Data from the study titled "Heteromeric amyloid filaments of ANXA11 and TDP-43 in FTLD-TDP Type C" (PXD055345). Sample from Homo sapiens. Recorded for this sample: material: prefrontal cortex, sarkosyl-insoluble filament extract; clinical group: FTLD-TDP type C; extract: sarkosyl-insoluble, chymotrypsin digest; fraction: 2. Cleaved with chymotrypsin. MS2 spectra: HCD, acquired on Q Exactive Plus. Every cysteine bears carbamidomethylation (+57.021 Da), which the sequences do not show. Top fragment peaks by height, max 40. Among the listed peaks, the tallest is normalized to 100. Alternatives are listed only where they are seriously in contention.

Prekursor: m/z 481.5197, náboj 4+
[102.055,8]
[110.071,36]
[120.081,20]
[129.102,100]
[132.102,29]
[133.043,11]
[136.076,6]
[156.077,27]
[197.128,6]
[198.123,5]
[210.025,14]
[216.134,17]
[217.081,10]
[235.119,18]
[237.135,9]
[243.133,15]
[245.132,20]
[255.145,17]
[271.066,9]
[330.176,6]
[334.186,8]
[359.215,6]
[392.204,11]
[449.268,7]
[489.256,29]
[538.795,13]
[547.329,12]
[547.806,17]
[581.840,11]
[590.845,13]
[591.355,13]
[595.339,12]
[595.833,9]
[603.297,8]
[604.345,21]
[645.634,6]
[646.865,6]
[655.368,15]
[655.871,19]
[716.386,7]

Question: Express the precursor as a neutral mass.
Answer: 1922.050 Da, calculated as (m/z − 1.00728) × 4.

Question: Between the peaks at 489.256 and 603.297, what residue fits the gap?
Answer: The spacing comes out at 114.041. That corresponds to asparagine (N), residue mass 114.043.

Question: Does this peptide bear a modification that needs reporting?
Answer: Nope.

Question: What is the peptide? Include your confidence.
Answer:
* SKNSKPIHTTILNPHVH - 99%

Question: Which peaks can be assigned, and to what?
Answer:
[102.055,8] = none
[110.071,36] = Imm-H
[120.081,20] = none
[129.102,100] = none
[132.102,29] = none
[133.043,11] = none
[136.076,6] = none
[156.077,27] = y1
[197.128,6] = none
[198.123,5] = b2-H2O
[210.025,14] = none
[216.134,17] = b2
[217.081,10] = none
[235.119,18] = internal PH
[237.135,9] = y2-H2O
[243.133,15] = none
[245.132,20] = y4²⁺
[255.145,17] = y2
[271.066,9] = none
[330.176,6] = b3
[334.186,8] = internal PHV
[359.215,6] = none
[392.204,11] = y3
[449.268,7] = none
[489.256,29] = y4
[538.795,13] = b10-H2O²⁺
[547.329,12] = none
[547.806,17] = b10²⁺
[581.840,11] = none
[590.845,13] = none
[591.355,13] = none
[595.339,12] = b11-H2O²⁺
[595.833,9] = b11-NH3²⁺
[603.297,8] = y5
[604.345,21] = b11²⁺
[645.634,6] = none
[646.865,6] = none
[655.368,15] = none
[655.871,19] = none
[716.386,7] = y6

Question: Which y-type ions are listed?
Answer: y1, y2, y3, y4, y5 and y6.